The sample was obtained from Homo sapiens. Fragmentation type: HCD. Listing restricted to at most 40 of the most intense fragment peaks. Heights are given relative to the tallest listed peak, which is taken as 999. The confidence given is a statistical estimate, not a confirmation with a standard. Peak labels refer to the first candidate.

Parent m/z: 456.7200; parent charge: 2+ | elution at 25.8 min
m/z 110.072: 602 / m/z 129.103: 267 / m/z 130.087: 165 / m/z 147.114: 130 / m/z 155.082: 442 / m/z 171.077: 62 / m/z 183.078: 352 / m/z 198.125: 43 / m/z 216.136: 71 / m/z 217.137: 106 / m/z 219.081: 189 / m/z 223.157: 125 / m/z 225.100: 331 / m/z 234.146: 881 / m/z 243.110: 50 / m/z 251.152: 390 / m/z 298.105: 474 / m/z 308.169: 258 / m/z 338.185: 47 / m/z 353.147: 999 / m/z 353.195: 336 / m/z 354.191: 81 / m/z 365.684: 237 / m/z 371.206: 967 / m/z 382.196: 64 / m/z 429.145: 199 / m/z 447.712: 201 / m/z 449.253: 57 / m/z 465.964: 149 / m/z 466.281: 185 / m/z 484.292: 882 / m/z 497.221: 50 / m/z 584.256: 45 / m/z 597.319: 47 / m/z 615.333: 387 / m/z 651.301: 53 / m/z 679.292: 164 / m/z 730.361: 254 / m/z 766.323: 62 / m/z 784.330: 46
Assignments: 147.114 [y1]; 234.146 [y2]; 371.206 [y3]; 484.292 [y4]; 615.333 [y5]; 308.169 [y5++]; 730.361 [y6]; 365.684 [y6++]; 183.078 [b2]; 298.105 [b3]; 429.145 [b4]; 679.292 [b6]; 766.323 [b7]; 129.103 [y1-H2O]; 130.087 [y1-NH3]; 216.136 [y2-H2O]; 353.195 [y3-H2O]; 466.281 [y4-H2O]; 597.319 [y5-H2O]; 155.082 [a2]; 447.712 [parent-H2O++]; 223.157 [int(LH-CO)]; 225.100 [int(HS)]; 251.152 [int(LH)]; 338.185 [int(LHS)]; 382.196 [int(MLH)]; 497.221 [int(DMLH)]; 110.072 [immonium H]
Putative peptide: (-17.03)-QADMLHSK
Confidence in the match: almost certain
PTMs: cyclisation to pyroglutamate on the N-terminus
Formula: C38H61N11O13S
Theoretical neutral mass: 911.4171 Da
Bond coverage: 6 of 7
Source protein: Ermin (ERMN, Q8TAM6)
Residues: 167-174
Taxon: Homo sapiens
Residues the ladder does not order: Q1-A2